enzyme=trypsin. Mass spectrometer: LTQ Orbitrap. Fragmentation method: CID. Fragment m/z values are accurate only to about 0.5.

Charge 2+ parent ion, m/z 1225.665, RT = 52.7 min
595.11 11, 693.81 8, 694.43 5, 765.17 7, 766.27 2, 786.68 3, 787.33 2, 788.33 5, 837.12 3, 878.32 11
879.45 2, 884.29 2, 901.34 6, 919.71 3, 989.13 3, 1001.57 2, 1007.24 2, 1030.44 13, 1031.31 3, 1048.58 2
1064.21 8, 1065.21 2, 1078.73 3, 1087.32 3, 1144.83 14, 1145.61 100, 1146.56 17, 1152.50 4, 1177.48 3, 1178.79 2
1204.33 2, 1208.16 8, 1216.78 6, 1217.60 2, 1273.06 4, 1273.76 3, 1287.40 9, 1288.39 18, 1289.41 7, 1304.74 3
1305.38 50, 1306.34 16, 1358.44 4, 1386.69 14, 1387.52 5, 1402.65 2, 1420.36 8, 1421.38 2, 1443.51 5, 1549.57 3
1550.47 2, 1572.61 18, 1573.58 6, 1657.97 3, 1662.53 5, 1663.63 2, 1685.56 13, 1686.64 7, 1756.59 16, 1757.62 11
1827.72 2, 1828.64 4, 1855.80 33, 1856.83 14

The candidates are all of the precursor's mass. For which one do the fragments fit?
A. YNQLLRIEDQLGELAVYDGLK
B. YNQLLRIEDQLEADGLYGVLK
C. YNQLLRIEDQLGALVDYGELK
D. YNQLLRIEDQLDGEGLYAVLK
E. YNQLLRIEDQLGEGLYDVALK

The answer is YNQLLRIEDQLGELAVYDGLK, option A.

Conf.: near certain, 99%
Peak annotations:
mz,ion
1145.61,b9
1305.38,y12
1855.80,b16
1572.61,b13
1288.39,y12-NH3
1146.56,b9 isotope
1306.34,y12 isotope
1756.59,b15
1856.83,b16 isotope
1386.69,b11
1030.44,b8
1685.56,b14
878.32,y8
1757.62,b15 isotope
595.11,y5
1287.40,y12-H2O
1064.21,y10
765.17,y7
1289.41,y12-NH3 isotope
1686.64,b14 isotope
1573.58,b13 isotope
901.34,b7
1387.52,b11 isotope
1662.53,y15
1443.51,b12
788.33,b6
1177.48,y11
1031.31,b8 isotope
1549.57,y14
879.45,y8 isotope
1663.63,y15 isotope
1065.21,y10 isotope
1007.24,y9
766.27,y7 isotope
884.29,b7-NH3
1827.72,a16
1402.65,y13-H2O
1550.47,y14 isotope